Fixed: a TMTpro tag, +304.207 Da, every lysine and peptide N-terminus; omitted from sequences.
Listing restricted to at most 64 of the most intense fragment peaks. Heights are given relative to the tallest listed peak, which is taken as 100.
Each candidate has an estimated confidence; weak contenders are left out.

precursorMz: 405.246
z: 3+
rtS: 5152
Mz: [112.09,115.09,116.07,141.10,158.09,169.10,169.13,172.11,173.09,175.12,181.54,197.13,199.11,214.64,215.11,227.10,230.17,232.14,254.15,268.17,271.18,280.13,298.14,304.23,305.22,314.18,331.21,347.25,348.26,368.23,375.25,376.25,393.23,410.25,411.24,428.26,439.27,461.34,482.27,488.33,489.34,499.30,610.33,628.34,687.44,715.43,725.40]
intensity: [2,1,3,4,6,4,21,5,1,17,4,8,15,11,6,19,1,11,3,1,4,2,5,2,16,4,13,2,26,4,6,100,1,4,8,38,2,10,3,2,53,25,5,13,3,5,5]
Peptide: AIPEAPVGR
Match confidence: 99%
Runners-up: n/a
Molecular formula: C48[13C]7H93N13[15N]2O15 | Explained intensity: 92% | Bond coverage: 8 of 8 | Protein match: Immunoglobulin superfamily member 8 (Igsf8, Q8R366) | Position in protein: 203-211 | Species: Mus musculus | Observed mass: 1212.716 Da | Residues whose order the peaks leave open: none
Assignments: 112.09 -> R-NH3 immonium, 141.10 -> AP-CO internal, 158.09 -> y1-NH3, 169.10 -> AP internal, 169.13 -> PV-CO internal, 175.12 -> y1, 197.13 -> PV internal, 199.11 -> PE-CO internal, 214.64 -> y4^2+, 215.11 -> y2-NH3, 227.10 -> PE internal, 232.14 -> y2, 254.15 -> PVG internal, 268.17 -> APV internal, 280.13 -> PEA-H2O internal, 298.14 -> PEA internal, 305.22 -> intact tag, 314.18 -> y3-NH3, 331.21 -> y3, 348.26 -> a1, 376.25 -> b1, 410.25 -> y4-H2O, 411.24 -> y4-NH3, 428.26 -> y4, 461.34 -> a2, 482.27 -> y5-NH3, 489.34 -> b2, 499.30 -> y5, 610.33 -> y6-H2O, 628.34 -> y6, 687.44 -> a4, 715.43 -> b4, 725.40 -> y7

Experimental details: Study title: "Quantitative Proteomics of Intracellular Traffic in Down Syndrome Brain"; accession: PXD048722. The biological source of the sample is Mus musculus. Conditions of this sample: strain: Ts65Dn x B6C3F1 offspring; material: cerebral cortex synaptic fraction; extract: Triton-insoluble synaptic fraction. Proteolysis: trypsin. The data come from Orbitrap Fusion.